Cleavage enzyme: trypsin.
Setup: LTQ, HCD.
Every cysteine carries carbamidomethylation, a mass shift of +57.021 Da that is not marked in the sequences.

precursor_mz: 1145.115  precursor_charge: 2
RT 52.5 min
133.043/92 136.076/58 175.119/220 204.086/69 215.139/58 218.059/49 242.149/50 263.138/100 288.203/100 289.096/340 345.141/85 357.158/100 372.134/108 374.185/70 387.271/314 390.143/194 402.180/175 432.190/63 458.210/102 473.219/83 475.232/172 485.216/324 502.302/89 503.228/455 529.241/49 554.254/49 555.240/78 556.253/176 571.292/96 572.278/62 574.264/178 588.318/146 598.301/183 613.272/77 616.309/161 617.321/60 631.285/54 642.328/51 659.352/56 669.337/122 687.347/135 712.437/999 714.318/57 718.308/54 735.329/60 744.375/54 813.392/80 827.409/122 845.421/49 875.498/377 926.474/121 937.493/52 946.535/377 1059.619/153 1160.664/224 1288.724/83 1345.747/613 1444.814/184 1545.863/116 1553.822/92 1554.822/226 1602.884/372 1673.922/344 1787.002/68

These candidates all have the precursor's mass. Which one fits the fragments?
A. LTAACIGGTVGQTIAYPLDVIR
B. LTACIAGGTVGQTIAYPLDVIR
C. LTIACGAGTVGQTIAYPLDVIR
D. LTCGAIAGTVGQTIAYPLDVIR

Candidate D. Matches (b and y ions) = 18 for A, 18 for B, 20 for C and 23 for D.

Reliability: 0.99
Marked peaks:
712.44,y6
1345.75,y12
503.23,b5
875.50,y7
946.54,y8
1602.88,y15
1673.92,y16
289.10,CGA internal
485.22,b5-H2O
387.27,y3
1160.66,y10
175.12,y1
390.14,TCGA internal
1444.81,y13
598.30,b6-H2O
402.18,CGAI internal
475.23,a5
616.31,b6
1059.62,y9
588.32,a6
687.35,b7
669.34,b7-H2O
827.41,b9-H2O
926.47,b10-H2O
1545.86,y14
288.20,y2
357.16,b3-H2O
133.04,immonium C(cam)
502.30,y4
1288.72,y11
1787.00,y17
432.19,b4
136.08,immonium Y
215.14,b2
659.35,a7
744.38,b8
242.15,GAI internal
218.06,CG internal
845.42,b9